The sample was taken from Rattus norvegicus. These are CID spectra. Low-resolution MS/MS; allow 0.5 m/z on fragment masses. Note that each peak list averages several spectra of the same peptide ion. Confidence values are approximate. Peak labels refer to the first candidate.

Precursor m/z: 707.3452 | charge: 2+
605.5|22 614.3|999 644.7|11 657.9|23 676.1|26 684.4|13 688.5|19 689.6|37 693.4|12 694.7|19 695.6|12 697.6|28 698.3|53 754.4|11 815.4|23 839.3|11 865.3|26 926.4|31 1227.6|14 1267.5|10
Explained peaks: y8 at 926.4 | y11++ at 614.3 | y12++ at 657.9 | b12 at 1267.5 | p-H2O++ at 698.3
Candidate: VSPGFSQNCLAYK (high, 90%)
Chemical formula: C63H96N16O19S; Explained intensity: 80%; Protein match: Autotaxin (Enpp2, Q64610); Residues whose order the peaks leave open: P3-F5, S6-Y12